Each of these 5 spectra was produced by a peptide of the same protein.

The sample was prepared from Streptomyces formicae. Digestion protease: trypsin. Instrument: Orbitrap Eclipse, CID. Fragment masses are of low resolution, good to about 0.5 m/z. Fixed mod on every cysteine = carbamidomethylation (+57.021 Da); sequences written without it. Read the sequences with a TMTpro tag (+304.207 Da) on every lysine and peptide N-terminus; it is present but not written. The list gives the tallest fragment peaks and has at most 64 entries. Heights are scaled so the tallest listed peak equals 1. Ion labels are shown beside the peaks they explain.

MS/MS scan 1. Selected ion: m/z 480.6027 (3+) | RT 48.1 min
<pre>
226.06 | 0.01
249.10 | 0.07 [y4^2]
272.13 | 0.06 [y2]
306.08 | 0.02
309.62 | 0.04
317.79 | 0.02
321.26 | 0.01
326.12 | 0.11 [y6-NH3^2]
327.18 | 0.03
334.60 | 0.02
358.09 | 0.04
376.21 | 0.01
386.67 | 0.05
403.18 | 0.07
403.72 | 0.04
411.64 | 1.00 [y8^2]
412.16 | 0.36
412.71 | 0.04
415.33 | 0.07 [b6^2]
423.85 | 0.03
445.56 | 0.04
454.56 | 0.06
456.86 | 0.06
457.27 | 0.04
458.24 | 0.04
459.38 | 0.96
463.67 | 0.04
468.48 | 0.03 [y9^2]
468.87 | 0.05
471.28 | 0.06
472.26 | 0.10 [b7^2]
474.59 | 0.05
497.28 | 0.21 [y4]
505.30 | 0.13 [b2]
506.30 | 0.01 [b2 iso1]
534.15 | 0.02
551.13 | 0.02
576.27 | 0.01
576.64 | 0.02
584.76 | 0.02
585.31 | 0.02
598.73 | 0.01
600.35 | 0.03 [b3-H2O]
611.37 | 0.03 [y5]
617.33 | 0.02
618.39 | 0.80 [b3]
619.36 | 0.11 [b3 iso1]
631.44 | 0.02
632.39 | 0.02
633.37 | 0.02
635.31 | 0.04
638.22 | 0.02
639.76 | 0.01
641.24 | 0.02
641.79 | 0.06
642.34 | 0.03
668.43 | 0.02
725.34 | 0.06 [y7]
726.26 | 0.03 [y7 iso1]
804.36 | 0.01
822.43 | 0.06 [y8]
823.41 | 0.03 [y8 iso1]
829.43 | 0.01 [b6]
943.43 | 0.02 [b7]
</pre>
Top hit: AELPGGNPQPR
Estimated confidence: confident, 99%

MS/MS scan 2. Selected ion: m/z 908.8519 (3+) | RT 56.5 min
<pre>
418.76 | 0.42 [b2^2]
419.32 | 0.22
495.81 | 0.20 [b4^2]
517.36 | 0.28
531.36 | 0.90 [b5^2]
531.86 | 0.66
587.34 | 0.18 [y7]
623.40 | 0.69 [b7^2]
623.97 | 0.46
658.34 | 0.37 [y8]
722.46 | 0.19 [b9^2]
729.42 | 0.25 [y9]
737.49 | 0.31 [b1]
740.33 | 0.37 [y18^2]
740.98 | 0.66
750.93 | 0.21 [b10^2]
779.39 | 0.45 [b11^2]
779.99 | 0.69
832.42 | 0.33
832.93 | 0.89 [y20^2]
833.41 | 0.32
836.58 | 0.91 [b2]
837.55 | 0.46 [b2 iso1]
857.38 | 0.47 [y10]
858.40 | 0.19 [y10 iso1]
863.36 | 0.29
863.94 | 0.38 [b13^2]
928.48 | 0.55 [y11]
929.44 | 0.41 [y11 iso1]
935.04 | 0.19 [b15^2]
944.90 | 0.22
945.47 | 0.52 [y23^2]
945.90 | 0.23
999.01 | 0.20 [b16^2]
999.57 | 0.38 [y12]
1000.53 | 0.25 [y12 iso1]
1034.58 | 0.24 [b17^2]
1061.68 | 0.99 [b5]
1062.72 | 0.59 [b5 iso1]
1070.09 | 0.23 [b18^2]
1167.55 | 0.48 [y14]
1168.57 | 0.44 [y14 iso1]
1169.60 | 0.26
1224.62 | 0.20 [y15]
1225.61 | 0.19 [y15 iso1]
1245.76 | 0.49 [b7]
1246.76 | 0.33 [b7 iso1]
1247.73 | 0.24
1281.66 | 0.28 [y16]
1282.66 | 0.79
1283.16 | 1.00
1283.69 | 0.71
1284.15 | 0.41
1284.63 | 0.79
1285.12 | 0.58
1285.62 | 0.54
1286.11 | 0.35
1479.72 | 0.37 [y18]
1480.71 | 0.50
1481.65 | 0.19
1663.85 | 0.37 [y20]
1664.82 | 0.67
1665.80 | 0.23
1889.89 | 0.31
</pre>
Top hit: KVPGAPSPTGGPAAAQAAAGAAAAR
Estimated confidence: confident, 99%

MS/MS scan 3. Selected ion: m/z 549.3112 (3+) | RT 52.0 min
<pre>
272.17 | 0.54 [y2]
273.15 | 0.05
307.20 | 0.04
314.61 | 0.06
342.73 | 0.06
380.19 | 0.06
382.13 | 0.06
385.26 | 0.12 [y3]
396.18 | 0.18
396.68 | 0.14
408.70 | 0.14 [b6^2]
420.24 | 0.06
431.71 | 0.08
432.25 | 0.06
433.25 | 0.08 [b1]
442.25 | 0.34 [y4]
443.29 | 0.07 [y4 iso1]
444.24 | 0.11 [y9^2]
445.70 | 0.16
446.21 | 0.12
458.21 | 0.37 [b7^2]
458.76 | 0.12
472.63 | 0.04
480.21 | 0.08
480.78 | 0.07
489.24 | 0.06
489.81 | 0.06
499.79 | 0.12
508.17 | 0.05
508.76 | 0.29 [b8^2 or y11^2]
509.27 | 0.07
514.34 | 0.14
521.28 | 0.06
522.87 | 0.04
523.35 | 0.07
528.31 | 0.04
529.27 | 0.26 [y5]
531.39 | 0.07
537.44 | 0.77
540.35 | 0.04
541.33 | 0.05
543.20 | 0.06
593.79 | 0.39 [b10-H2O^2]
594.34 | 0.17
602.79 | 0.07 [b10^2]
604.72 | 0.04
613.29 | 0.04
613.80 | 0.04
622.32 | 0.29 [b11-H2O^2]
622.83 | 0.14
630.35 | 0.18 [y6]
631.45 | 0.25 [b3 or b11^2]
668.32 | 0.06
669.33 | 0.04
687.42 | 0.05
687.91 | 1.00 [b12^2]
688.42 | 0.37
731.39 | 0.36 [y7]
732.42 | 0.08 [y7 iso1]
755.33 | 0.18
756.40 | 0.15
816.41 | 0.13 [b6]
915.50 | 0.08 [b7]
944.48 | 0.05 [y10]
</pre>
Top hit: QPTAGGVTTSGLPR
Estimated confidence: confident, 99%

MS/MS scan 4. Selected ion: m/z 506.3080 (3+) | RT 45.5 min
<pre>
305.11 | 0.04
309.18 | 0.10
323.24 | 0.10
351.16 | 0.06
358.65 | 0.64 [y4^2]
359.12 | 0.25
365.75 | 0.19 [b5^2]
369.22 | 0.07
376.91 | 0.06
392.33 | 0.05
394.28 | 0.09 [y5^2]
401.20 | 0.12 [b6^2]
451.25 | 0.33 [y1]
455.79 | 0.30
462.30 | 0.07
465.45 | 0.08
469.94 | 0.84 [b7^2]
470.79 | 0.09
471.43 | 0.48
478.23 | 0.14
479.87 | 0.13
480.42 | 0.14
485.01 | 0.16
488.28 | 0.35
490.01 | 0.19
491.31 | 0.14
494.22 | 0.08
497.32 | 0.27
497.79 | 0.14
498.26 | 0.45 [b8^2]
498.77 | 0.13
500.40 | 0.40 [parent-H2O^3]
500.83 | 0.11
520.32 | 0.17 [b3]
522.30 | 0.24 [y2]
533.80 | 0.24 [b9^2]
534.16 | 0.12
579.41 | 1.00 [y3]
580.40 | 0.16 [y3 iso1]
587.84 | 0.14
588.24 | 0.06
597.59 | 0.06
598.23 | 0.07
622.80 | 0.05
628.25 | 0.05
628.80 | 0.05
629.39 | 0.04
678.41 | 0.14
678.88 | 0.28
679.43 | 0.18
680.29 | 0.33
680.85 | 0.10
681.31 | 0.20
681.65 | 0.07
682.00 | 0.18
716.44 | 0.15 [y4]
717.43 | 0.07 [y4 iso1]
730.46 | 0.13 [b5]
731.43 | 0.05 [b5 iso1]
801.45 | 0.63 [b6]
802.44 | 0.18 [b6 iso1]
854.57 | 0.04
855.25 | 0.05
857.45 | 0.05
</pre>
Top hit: SAGPLAHGAK
Estimated confidence: confident, 99%

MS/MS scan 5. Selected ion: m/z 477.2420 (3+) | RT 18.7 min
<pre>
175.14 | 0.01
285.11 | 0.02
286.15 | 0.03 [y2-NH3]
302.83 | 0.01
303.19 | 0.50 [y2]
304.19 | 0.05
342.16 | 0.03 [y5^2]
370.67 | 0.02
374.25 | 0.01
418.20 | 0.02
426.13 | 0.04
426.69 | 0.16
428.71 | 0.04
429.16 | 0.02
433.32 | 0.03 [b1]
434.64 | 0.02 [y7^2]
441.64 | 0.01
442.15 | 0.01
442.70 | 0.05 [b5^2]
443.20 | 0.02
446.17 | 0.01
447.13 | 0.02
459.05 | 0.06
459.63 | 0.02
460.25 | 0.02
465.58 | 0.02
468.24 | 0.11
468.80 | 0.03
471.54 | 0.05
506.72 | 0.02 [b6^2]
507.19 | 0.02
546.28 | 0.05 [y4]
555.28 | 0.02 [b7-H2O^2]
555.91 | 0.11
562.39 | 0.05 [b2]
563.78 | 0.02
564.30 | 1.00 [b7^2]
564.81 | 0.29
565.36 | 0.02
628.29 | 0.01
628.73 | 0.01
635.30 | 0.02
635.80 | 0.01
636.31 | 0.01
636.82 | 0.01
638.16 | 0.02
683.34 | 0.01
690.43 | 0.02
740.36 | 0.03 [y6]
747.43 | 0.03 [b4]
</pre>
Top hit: QEQGHQDQR
Estimated confidence: confident, 99%

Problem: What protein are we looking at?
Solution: histidine kinase (KY5_5722c, A0A291QG21).

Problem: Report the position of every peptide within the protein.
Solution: SAGPLAHGAK (155-164), KVPGAPSPTGGPAAAQAAAGAAAAR (730-754), AELPGGNPQPR (894-904), QEQGHQDQR (1133-1141), QPTAGGVTTSGLPR (1286-1299).

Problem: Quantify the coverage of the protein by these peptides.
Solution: 5% of the protein: 69 of 1361 residues.